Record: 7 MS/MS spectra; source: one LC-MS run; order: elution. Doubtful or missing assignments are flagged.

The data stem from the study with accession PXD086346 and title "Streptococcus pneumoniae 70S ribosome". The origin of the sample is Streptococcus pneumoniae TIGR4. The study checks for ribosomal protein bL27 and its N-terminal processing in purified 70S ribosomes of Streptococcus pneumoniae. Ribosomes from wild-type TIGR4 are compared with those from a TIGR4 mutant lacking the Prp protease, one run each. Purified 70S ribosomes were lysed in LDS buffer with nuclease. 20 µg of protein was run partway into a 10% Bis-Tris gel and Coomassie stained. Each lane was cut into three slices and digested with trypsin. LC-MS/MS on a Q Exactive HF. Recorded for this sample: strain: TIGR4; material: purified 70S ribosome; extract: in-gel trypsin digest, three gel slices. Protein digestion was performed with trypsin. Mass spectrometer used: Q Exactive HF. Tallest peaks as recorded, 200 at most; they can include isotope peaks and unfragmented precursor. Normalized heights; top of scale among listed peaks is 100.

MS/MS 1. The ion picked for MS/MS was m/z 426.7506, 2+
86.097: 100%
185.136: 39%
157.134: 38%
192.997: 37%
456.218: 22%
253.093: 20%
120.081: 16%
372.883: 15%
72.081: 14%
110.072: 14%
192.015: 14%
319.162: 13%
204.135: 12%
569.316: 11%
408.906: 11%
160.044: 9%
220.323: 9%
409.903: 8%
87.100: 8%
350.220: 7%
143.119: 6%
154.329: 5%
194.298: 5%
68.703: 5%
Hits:
* IAVIHDGK (confidence 0.90)
Assigned peaks:
72.081,V immonium
86.097,L/I immonium
87.100,L/I immonium isotope
110.072,H immonium
157.134,a_2
204.135,y_2
253.093,internal HD
319.162,y_3
350.220,internal VIH
456.218,y_4

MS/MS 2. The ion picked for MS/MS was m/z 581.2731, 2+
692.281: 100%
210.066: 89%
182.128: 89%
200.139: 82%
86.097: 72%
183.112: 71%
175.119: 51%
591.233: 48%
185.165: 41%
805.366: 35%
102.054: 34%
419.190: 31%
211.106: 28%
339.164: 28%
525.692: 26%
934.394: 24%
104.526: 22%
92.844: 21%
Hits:
* QVEITGDEDR (confidence 0.99)
Assigned peaks:
86.097,L/I immonium
102.054,E immonium
175.119,y_1
200.139,a_2
211.106,b_2-NH3
339.164,b_3-H2O
419.190,y_3
591.233,y_5
692.281,y_6
805.366,y_7
934.394,y_8

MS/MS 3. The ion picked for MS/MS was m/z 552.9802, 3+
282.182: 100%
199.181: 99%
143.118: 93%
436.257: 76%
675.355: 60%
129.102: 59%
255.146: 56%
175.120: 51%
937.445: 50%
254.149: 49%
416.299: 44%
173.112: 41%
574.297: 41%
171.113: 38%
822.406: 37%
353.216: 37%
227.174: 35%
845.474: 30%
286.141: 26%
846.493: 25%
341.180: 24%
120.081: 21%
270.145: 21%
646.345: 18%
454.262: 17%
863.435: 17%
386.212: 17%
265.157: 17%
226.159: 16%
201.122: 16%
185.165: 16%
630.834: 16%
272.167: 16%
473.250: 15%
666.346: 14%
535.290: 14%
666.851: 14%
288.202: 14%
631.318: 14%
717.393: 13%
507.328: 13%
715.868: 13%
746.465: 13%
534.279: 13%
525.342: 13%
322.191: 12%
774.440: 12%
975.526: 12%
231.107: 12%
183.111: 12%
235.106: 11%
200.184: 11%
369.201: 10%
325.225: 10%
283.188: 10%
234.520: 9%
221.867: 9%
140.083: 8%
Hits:
* IIVASDNVAKDDLRK (confidence 0.99)
Assigned peaks:
129.102,y_1-H2O
199.181,a_2
200.184,a_2 isotope
227.174,b_2
416.299,y_3
630.834,y_11^2+
646.345,y_5
666.346,y_12^2+
666.851,y_12^2+ isotope
715.868,y_13^2+
774.440,y_6
845.474,y_7

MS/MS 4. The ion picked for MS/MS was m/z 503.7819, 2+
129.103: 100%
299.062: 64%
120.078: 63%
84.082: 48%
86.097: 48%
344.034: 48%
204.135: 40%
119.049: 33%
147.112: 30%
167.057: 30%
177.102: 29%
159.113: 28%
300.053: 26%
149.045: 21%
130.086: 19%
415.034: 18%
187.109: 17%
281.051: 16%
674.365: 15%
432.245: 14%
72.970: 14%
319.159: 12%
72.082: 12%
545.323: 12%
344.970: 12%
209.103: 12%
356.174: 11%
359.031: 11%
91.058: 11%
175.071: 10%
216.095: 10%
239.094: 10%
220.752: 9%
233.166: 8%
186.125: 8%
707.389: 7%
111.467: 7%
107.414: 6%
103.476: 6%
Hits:
* GFKEILDGK (confidence 0.99)
Assigned peaks:
84.082,K-NH3 immonium
86.097,L/I immonium
120.078,F immonium
129.103,y_1-H2O
130.086,y_1-NH3
147.112,y_1
177.102,a_2
186.125,y_2-H2O
187.109,y_2-NH3
204.135,y_2
319.159,y_3
432.245,y_4
545.323,y_5
674.365,y_6

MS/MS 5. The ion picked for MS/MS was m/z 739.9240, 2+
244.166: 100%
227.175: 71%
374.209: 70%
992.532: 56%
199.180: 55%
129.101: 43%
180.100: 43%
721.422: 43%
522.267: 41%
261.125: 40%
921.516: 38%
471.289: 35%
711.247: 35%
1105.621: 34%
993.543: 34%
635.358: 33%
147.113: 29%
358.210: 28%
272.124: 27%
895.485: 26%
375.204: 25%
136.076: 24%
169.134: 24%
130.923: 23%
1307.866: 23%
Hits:
* ILM[+15.9949]LAAEHILNPK (confidence 0.99)
Assigned peaks:
129.101,y_1-H2O
147.113,y_1
199.180,a_2
227.175,b_2
244.166,y_2
261.125,internal LM[+15.9949]
272.124,internal AAE
358.210,y_3
374.209,b_3
471.289,y_4
721.422,y_6
895.485,b_8
921.516,y_8
992.532,y_9
993.543,y_9 isotope
1105.621,y_10

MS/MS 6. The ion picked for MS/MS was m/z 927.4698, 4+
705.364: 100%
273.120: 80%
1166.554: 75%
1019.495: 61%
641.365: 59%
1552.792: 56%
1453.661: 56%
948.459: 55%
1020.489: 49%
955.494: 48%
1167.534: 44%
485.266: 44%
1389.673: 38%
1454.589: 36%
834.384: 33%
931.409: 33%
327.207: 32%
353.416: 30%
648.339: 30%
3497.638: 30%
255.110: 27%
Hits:
* VLNSAVANAENNFGLDKANLVVSEAFANEGPTM[+15.9949]KR (confidence 0.60)
Assigned peaks:
327.207,b_3
485.266,b_5
641.365,y_6-CH4SO
648.339,y_5
705.364,y_6
931.409,y_8-NH3
948.459,y_8
955.494,y_9-CH4SO
1019.495,y_9
1020.489,y_9 isotope
1166.554,y_10
1389.673,y_13-CH4SO
1453.661,y_13

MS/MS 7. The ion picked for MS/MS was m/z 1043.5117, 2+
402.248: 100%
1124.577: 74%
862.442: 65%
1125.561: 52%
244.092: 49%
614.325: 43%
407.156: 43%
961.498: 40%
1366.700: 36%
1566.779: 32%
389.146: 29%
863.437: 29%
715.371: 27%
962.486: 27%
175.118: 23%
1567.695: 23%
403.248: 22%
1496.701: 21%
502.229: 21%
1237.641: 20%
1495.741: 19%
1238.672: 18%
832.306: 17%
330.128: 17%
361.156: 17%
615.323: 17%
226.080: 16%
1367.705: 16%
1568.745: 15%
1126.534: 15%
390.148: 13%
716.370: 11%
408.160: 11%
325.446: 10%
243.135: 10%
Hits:
* ENYLAEEIYVFTPDGAVR (confidence 0.99)
Assigned peaks:
175.118,y_1
226.080,b_2-H2O
243.135,internal EI
244.092,b_2
330.128,internal AEE
389.146,b_3-H2O
390.148,b_3-H2O isotope
402.248,y_4
403.248,y_4 isotope
407.156,b_3
408.160,b_3 isotope
502.229,b_4-H2O
614.325,y_6
615.323,y_6 isotope
715.371,y_7
716.370,y_7 isotope
862.442,y_8
863.437,y_8 isotope
961.498,y_9
1124.577,y_10
1366.700,y_12
1367.705,y_12 isotope
1495.741,y_13
1566.779,y_14